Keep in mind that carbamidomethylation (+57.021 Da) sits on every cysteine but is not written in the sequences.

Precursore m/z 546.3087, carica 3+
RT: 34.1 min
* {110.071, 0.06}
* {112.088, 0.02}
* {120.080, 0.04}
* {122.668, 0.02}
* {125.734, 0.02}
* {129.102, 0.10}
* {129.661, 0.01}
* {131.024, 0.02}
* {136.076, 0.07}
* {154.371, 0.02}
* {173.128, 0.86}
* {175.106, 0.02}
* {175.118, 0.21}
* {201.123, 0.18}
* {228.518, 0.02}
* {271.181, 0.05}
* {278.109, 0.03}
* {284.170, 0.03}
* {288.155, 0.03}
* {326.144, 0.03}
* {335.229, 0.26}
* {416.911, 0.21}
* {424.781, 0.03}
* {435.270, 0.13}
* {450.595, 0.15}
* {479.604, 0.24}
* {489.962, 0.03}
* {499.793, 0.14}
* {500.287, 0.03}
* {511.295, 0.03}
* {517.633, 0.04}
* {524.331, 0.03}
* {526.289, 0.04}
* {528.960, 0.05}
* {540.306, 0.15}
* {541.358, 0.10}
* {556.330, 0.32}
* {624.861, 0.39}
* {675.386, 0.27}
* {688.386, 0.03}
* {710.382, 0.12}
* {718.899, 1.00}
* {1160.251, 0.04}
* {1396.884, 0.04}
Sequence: SLSTHLEAEKPLRR, almost certain
PTMs: none | Molecular formula: C70H121N23O22 | Calculated monoisotopic mass: 1635.9057 Da | Intensity explained: 83% | Cleavages seen: 9 of 13 | From protein: bMERB domain-containing protein 1 (BMERB1, Q96MC5) | Location: 6-19 | Taxon: Homo sapiens | Order not fixed by the main ion series: S1-L2, A8-E9, P11-R13
Explained peaks: immonium H = 110.071, immonium R-NH3 = 112.088, a2 = 173.128, y1 = 175.118, b2 = 201.123, y4^2 = 271.181, b3 = 288.155, internal STH = 326.144, y5^2 = 335.229, y7^2 = 435.270, y11^3 = 450.595, y12^3 = 479.604, y8^2 = 499.793, y4-NH3 = 524.331, parent-H2O^3 = 540.306, y4 = 541.358, y9^2 = 556.330, y10^2 = 624.861, y11^2 = 675.386, y12-NH3^2 = 710.382, y12^2 = 718.899

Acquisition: Sample organism: Homo sapiens. Frag. method: HCD.